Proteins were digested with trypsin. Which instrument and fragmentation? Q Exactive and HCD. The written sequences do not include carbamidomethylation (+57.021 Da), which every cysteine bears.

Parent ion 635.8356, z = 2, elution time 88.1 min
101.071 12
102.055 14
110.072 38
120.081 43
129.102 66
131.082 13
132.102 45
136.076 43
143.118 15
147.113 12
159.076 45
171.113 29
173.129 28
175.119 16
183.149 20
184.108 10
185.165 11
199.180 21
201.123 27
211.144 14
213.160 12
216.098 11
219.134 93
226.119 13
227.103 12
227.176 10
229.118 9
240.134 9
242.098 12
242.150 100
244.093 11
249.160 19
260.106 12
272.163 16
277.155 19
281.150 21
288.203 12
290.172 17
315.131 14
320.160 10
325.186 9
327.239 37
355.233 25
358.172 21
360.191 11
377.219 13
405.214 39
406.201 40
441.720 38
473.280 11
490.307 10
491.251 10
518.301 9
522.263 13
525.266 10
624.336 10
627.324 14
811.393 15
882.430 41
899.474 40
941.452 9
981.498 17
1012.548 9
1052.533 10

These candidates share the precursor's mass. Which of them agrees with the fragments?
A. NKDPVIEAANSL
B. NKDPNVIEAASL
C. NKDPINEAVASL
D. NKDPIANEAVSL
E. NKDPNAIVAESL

(C)

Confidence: 0.99
Fragment matches: [(242.15, "internal AVA"), (219.13, "y2"), (132.10, "y1"), (882.43, "b8"), (406.20, "b7++"), (441.72, "b8++"), (201.12, "y2-H2O"), (358.17, "b3"), (981.50, "b9"), (290.17, "y3"), (272.16, "y3-H2O"), (811.39, "b7"), (627.32, "parent-NH3++"), (102.06, "imm E"), (315.13, "internal NEA"), (226.12, "b2-NH3"), (491.25, "b9++"), (525.27, "internal PINEA"), (624.34, "internal PINEAV"), (1052.53, "b10"), (325.19, "internal PIN")]